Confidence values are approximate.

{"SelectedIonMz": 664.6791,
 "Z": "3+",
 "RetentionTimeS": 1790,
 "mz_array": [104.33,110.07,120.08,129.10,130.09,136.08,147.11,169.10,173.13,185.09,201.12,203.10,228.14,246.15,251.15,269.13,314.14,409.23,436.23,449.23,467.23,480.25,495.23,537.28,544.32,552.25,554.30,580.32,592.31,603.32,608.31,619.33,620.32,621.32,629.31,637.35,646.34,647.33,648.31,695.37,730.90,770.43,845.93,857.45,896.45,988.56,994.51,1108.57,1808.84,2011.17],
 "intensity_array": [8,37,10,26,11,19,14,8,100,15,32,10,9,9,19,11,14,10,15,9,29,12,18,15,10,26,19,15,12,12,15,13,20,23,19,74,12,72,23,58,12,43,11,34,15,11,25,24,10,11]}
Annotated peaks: y5 at 544.32, y7 +PE at 770.43, y8 +S at 857.45, y9 +H at 994.51, y10 +N at 1108.57, y13 2+ +PAI at 695.37, y14 2+ +A at 730.90, y16 2+ +TE at 845.93, y17 2+ +T at 896.45, b2 +SI at 201.12, a2 at 173.13, internal SPE at 314.14, internal AINH at 436.23, internal PAINHS at 620.32, imm. H at 110.07
Sequence: SITTEAPAINHSPELANAR, probability 99%
PTMs: none; Formula: C84H138N26O30; Calculated monoisotopic mass: 1991.0072 Da; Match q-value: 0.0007; Observed mass: 1991.015 Da; Peptide ends: one end was not made by the enzyme; Order not shown by the fragments: S1-I2, T4-E5, P7-I9, P13-E14, L15-R19

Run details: The biological material was derived from Saccharomyces cerevisiae. Conditions of this sample: material: mitochondria; genotype: wild type; method: Orbitrap Exploris 480, DDA positive mode. The digesting enzyme was trypsin. Fragmentation by HCD.